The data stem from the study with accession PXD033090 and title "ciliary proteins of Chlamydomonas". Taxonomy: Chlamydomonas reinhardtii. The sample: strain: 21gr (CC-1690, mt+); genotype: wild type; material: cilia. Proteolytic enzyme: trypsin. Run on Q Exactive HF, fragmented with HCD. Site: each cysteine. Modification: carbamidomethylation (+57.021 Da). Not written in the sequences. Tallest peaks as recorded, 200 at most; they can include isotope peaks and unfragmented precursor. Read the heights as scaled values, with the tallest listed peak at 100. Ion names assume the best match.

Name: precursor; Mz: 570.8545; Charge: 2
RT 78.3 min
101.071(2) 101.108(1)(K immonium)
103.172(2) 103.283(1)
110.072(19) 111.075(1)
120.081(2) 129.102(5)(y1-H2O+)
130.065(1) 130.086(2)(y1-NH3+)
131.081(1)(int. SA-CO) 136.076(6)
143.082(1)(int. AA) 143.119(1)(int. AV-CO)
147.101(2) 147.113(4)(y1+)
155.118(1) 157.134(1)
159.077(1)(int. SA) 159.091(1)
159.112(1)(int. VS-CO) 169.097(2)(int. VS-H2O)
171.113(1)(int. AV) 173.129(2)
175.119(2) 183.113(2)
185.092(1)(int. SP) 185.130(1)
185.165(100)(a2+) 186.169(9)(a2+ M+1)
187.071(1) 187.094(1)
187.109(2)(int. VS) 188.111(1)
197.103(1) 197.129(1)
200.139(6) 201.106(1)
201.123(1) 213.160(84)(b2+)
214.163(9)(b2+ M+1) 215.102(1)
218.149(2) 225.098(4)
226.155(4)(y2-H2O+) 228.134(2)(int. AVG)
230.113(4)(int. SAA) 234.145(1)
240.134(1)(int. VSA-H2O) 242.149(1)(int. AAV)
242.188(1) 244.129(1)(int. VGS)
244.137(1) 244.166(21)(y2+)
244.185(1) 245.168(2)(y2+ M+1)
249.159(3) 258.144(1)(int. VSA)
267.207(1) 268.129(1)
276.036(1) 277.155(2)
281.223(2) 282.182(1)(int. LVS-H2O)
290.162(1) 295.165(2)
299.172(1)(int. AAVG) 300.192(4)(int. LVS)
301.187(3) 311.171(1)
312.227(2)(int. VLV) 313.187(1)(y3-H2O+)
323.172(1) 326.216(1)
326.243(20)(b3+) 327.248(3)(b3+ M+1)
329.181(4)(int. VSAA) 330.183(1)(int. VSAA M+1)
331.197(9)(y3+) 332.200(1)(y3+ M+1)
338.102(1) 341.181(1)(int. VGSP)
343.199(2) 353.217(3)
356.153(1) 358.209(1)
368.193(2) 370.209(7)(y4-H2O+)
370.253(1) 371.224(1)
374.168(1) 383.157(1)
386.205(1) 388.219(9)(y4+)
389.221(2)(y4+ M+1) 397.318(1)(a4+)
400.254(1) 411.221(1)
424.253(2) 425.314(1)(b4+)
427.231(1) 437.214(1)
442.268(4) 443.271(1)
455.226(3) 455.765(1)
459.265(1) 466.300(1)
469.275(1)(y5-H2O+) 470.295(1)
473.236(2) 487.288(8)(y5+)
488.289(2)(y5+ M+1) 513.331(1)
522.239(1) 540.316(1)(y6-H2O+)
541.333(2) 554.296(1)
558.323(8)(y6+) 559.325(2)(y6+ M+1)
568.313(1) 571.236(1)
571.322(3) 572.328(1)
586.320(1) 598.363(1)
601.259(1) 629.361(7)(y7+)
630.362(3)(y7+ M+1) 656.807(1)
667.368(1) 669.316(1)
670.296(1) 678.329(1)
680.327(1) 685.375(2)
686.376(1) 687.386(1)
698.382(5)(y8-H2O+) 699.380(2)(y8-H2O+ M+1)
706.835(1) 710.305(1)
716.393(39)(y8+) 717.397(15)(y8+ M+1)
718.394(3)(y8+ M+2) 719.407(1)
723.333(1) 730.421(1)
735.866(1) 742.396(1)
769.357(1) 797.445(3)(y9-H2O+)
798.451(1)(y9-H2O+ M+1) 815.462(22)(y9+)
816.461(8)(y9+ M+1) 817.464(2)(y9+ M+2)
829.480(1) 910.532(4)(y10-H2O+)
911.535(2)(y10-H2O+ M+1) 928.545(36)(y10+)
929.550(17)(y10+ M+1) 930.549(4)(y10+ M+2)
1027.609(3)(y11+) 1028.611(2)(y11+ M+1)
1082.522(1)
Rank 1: IVLVSAAVGSPK, very strong
Mods: none | Theoretical neutral mass: 1139.6914 Da | Bonds covered: 11 of 11 | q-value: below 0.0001 | Measured neutral mass: 1139.694 Da | Order not shown by the fragments: none